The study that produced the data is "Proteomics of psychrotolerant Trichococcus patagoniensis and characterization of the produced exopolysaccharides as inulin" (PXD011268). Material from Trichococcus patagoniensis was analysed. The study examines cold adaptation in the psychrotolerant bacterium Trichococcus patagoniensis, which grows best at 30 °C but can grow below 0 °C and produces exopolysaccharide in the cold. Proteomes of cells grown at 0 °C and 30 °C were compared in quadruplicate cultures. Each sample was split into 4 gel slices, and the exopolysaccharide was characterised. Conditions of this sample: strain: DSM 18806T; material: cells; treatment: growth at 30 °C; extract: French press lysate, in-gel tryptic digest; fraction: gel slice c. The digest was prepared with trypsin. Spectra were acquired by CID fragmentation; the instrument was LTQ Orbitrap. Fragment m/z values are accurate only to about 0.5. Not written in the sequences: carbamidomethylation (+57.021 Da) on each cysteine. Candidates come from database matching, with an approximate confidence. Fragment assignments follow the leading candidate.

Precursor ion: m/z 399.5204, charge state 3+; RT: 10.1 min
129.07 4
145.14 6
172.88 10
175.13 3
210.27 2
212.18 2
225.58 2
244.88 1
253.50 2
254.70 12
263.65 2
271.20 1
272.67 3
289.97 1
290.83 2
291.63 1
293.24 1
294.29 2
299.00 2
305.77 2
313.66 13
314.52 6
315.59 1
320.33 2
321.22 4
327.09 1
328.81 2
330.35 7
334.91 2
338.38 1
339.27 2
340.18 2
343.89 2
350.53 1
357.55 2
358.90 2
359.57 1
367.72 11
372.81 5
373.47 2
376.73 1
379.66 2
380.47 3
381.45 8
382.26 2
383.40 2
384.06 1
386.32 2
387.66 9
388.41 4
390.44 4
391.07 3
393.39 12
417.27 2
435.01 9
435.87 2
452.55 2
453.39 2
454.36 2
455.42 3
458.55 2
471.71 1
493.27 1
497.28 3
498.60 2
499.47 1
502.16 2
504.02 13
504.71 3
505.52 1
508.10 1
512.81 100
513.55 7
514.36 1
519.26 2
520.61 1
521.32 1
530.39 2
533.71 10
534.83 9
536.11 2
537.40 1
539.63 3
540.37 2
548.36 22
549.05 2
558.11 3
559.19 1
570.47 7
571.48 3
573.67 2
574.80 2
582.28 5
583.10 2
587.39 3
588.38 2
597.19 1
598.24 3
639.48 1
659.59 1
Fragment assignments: 435.01 [y4], 512.81 [y9^2+], 548.36 [y10^2+], 172.88 [b2], 558.11 [b5], 393.39 [prec-H2O^3+], 435.87 [y4 isotope], 559.19 [b5 isotope]
Shortlist:
1) TADRNGFGCAK (99%)
Modifications: only the fixed ones
Precursor error: -0.9 ppm
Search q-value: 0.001
Protein: UPF0210 protein C8U37_111108 (C8U37_111108, A0A2T5IJL5)
Position in protein: 176-186
Organism: Trichococcus patagoniensis
Observed mass: 1195.539 Da
Order not shown by the fragments: D3-N5, G6-F7, G8-K11